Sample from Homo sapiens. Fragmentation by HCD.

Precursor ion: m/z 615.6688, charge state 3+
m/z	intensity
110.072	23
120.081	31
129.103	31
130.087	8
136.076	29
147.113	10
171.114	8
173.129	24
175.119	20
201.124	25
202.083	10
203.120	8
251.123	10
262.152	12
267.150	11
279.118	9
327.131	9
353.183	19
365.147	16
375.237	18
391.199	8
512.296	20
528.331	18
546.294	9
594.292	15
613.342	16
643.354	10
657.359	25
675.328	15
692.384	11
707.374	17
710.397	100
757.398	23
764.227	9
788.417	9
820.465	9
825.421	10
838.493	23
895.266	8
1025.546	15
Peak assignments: 110.072 H immonium, 136.076 Y immonium, 173.129 internal-IS-CO, 175.119 y1, 201.124 internal-IS, 202.083 internal-SN, 262.152 y2, 365.147 internal-SNY, 375.237 y3, 391.199 internal-NYL, 512.296 y4, 594.292 b5, 613.342 y5, 692.384 y6-H2O, 707.374 b6, 710.397 y6, 820.465 b7, 825.421 y7, 1025.546 y9
Proposed peptides:
* KTSNYLISLDPTHLSR, probability 0.99
Mods: none
Chemical formula: C81H133N23O26
Theoretical neutral mass: 1843.9792 Da
Matched intensity: 57%
Cleavages seen: 10 of 15
Protein match: Tubby-related protein 2 (TULP2, O00295)
Residues the ladder does not order: K1-Y5, S8-L9